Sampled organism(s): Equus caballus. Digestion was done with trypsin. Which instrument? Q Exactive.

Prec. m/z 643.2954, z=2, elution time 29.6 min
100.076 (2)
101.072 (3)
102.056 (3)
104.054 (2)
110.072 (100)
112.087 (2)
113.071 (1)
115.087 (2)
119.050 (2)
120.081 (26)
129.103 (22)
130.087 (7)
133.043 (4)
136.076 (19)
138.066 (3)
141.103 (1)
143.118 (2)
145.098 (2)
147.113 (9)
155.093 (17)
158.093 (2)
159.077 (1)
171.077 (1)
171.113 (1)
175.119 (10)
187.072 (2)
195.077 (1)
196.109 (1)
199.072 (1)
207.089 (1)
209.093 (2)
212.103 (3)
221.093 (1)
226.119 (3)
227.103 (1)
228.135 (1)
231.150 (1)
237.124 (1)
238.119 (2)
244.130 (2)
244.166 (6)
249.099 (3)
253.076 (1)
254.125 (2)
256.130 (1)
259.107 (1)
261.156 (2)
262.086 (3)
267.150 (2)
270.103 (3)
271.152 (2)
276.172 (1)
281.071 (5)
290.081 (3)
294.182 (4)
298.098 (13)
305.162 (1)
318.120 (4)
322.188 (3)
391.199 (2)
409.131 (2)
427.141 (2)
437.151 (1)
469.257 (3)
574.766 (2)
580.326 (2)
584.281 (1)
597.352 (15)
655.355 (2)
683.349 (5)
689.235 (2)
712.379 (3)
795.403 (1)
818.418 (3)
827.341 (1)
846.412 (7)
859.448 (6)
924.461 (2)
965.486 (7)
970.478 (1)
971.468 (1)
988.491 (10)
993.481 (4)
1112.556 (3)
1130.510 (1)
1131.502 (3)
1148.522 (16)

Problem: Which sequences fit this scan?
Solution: HC(+57.02)EFDKFFR
Posterior probability: 99%

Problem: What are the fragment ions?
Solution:
mz,ion
102.056,E immonium
110.072,H immonium
112.087,R-NH3 immonium
120.081,F immonium
133.043,C(cam) immonium
158.093,y1-NH3
175.119,y1
244.130,internal-DK
262.086,internal-C(+57.02)E-CO
270.103,a2
276.172,internal-KF
290.081,internal-C(+57.02)E
298.098,b2
305.162,y2-NH3
322.188,y2
391.199,internal-FDK
409.131,b3-H2O
427.141,b3
437.151,internal-C(+57.02)EF
469.257,y3
574.766,y8^2
580.326,y4-NH3
597.352,y4
689.235,b5
712.379,y5
859.448,y6
970.478,y7-H2O
971.468,y7-NH3
988.491,y7
1130.510,y8-H2O
1131.502,y8-NH3
1148.522,y8
Probably mixed in: NRPESVYFFK (2+, m/z 643.83): y1 147.113, b2 271.152, y2 294.182, b5 584.281, b6 683.349, b7 846.412, b8 993.481